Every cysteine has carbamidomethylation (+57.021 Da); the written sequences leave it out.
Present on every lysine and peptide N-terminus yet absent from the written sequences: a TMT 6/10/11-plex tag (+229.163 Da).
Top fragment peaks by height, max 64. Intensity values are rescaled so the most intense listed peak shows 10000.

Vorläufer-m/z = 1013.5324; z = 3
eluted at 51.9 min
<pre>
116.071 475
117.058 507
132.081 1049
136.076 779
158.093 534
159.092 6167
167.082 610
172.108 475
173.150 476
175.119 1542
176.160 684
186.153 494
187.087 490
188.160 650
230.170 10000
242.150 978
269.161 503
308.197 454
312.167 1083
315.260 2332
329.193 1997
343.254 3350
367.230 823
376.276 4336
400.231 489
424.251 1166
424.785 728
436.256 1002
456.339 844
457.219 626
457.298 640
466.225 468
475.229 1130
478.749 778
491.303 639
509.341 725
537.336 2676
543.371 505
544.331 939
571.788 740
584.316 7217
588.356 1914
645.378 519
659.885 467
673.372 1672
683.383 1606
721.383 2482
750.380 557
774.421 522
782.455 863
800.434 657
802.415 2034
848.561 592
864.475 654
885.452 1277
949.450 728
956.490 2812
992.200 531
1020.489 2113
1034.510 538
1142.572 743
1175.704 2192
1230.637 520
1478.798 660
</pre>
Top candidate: IGGSEEM(+15.99)AWLQICE(+14.02)PTEKDK
Confidence: 90%
Matched intensity: 55%
Backbone bonds with an ion: 13 of 19
Precursor neutral mass: 3037.575 Da
Order not shown by the fragments: W9-I12, P15-E17
Ion assignments:
* 376.276 = y1
* 491.303 = y2
* 848.561 = y3
* 424.785 = y3++
* 1175.704 = y6
* 588.356 = y6++
* 659.885 = y7++
* 1478.798 = y8
* 343.254 = b1
* 457.298 = b3
* 544.331 = b4
* 673.372 = b5
* 802.415 = b6
* 949.450 = b7
* 1020.489 = b8
* 885.452 = b7-CH4SO
* 956.490 = b8-CH4SO
* 1142.572 = b9-CH4SO
* 315.260 = a1
* 645.378 = a5
* 774.421 = a6
* 992.200 = parent-CH4SO+++
* 800.434 = internal PTEKD
* 159.092 = imm. W
* 230.170 = tag ion

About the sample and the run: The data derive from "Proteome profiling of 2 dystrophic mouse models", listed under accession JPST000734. The sample is from Mus musculus. Recorded for this sample: strain: C57BL/6 background; material: tibialis anterior muscle; health: mixed: healthy and Duchenne muscular dystrophy models; time: 16 weeks of age; multiplexed genotypes: wild type, mdx, mdx52 (3 mice each); fraction: IEF fraction 44. Proteins were digested with trypsin. Run on Q Exactive, fragmented with HCD.